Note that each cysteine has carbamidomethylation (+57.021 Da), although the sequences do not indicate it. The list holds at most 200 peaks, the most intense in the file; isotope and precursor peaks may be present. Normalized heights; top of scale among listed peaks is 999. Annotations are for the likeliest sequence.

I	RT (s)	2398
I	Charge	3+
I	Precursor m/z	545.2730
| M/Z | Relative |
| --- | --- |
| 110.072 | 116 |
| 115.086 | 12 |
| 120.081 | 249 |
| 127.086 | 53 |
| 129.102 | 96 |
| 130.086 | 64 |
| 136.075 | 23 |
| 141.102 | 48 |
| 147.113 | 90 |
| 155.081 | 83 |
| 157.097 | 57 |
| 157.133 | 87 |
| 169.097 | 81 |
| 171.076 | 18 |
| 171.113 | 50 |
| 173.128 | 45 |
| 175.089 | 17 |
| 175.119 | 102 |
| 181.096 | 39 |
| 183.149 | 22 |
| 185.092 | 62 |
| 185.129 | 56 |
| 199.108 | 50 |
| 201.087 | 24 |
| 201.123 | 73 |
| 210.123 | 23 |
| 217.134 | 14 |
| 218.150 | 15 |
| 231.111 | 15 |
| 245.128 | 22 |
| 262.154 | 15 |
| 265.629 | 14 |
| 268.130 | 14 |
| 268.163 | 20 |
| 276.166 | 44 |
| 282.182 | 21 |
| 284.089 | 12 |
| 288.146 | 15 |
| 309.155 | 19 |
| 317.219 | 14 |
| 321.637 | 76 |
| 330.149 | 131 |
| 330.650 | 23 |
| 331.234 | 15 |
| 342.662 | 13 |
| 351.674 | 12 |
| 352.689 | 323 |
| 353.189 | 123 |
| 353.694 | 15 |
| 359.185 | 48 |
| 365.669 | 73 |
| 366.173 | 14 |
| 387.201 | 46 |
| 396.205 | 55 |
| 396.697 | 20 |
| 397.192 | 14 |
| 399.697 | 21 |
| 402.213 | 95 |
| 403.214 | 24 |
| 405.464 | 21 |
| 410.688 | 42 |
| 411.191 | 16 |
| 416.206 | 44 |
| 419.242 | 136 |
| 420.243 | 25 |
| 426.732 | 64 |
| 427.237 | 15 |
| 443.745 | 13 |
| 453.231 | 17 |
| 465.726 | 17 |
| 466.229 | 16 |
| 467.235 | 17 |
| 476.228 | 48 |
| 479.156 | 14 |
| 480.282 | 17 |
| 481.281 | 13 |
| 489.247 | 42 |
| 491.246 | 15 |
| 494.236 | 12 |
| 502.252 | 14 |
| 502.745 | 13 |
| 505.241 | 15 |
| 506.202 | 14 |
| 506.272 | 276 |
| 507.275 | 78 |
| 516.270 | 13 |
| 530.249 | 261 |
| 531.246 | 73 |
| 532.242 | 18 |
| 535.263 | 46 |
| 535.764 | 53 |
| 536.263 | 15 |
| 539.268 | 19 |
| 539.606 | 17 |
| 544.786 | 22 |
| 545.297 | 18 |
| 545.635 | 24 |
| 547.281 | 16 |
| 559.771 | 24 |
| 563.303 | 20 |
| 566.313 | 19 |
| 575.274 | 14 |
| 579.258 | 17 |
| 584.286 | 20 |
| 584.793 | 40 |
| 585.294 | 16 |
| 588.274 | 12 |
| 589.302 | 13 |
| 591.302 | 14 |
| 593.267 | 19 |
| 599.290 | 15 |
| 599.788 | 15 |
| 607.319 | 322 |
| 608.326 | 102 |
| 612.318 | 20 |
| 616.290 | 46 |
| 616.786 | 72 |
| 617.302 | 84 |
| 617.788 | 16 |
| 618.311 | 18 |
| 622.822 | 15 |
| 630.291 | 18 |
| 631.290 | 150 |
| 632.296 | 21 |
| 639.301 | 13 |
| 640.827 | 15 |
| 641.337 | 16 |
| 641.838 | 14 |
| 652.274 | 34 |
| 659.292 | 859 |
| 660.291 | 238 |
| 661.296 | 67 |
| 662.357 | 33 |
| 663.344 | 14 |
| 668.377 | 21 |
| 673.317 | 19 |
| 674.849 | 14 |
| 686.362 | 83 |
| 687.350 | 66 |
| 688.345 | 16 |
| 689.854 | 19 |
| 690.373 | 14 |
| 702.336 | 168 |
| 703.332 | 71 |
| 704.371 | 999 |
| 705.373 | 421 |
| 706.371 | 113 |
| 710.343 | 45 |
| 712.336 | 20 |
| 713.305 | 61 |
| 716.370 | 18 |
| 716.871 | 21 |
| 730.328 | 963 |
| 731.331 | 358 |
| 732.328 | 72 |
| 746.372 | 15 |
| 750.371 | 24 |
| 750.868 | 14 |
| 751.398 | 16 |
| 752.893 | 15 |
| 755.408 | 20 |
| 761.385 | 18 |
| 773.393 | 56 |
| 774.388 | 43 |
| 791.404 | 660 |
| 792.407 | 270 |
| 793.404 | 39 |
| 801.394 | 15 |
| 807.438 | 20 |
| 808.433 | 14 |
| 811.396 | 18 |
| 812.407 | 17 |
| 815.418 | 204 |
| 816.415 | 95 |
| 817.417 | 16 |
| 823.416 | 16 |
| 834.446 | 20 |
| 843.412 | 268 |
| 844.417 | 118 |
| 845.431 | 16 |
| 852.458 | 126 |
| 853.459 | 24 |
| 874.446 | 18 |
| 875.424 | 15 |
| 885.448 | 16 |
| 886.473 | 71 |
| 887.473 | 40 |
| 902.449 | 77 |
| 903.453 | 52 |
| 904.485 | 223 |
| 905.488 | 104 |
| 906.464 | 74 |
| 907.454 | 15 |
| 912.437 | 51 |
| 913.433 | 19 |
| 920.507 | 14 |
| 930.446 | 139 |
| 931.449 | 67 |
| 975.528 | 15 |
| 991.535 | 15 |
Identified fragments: 120.081 imm F, 157.097 internal SP-CO, 157.133 internal AL-CO, 171.113 internal PT-CO, 173.128 internal LS-CO, 175.119 y1, 181.096 internal PT-H2O, 185.092 internal SP, 185.129 internal AL, 199.108 internal PT, 201.087 internal EA, 201.123 internal LS, 210.123 y3(2+), 245.128 y4-NH3(2+), 265.629 b5(2+), 288.146 b2, 321.637 b6-NH3(2+), 330.149 b6(2+), 330.650 b6(2+) isotope, 352.689 y6(2+), 353.189 y6(2+) isotope, 353.694 y6(2+) 2nd isotope, 359.185 b3, 365.669 b7(2+), 366.173 b7(2+) isotope, 387.201 y7-H2O(2+), 396.205 y7(2+), 402.213 y3-NH3, 403.214 y3-NH3 isotope, 416.206 b4, 419.242 y3, 420.243 y3 isotope, 443.745 y8-H2O(2+), 465.726 b9(2+), 466.229 b9(2+) isotope, 489.247 y4-NH3, 502.252 a5, 506.272 y4, 507.275 y4 isotope, 530.249 b5, 539.268 p-H2O(3+), 539.606 p-H2O(3+) isotope, 589.302 y5-H2O, 599.290 b12-H2O(2+), 599.788 b12-H2O(2+) isotope, 607.319 y5, 608.326 y5 isotope, 659.292 b6, 660.291 b6 isotope, 661.296 b6 2nd isotope, 686.362 y6-H2O, 687.350 y6-NH3, 702.336 a7, 704.371 y6, 705.373 y6 isotope, 706.371 y6 2nd isotope, 713.305 b7-NH3, 730.328 b7, 731.331 b7 isotope, 732.328 b7 2nd isotope, 773.393 y7-H2O, 791.404 y7, 792.407 y7 isotope, 793.404 y7 2nd isotope, 815.418 a8, 816.415 a8 isotope, 817.417 a8 2nd isotope, 843.412 b8, 844.417 b8 isotope, 886.473 y8-H2O, 887.473 y8-H2O isotope, 902.449 a9, 903.453 a9 isotope, 904.485 y8, 905.488 y8 isotope, 912.437 b9-H2O, 913.433 b9-H2O isotope, 930.446 b9, 931.449 b9 isotope, 975.528 y9
Interpretation: RMAGNEALSPTSPFR - near certain
Calculated monoisotopic mass: 1632.8042 Da | Precursor mass error: -4.3 ppm | Intensity explained: 76% | Protein match: Proline and serine-rich protein 2 (PROSER2, Q86WR7)

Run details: The material is from Homo sapiens. The technique used to fragment the peptides was HCD.